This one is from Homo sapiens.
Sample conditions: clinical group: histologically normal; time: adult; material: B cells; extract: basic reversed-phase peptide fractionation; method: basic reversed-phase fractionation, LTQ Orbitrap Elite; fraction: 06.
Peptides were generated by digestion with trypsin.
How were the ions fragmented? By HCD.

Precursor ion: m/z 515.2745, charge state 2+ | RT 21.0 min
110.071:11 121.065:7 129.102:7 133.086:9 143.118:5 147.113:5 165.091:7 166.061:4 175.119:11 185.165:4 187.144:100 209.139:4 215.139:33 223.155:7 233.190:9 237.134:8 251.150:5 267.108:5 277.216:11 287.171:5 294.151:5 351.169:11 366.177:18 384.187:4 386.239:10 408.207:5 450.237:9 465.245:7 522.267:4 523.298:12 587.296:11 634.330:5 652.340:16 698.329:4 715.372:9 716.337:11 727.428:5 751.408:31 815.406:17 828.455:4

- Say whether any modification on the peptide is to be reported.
  Yes, it carries oxidation on M8.

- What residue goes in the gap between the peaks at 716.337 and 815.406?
  Measured gap 99.069 versus residue mass 99.068: a match to valine (V).

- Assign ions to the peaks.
  147.11 -> y1 +K, 294.15 -> y2 +M[Oxidation], 351.17 -> y3 +G, 450.24 -> y4 +V, 587.30 -> y5 +H, 716.34 -> y6 +E, 815.41 -> y7 +V, 408.21 -> y7 2+, 215.14 -> b2 +TL, 129.10 -> y1-H2O, 287.17 -> y3-CH4SO, 386.24 -> y4-CH4SO, 523.30 -> y5-CH4SO, 652.34 -> y6-CH4SO, 698.33 -> y6-H2O, 751.41 -> y7-CH4SO, 187.14 -> a2, 209.14 -> int HV-CO, 237.13 -> int HV, 267.11 -> int EH, 366.18 -> int VEH, 465.25 -> int VEHV, 110.07 -> imm. H

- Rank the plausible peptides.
    TLVEHVGM[Oxidation]K (confidence 0.99)

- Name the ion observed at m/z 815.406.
  You are looking at y7 at m/z 815.406, which corresponds to the last 7 residues (VEHVGMK), charge 1+.

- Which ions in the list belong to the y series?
  y1, y2, y3, y4, y5, y6 and y7.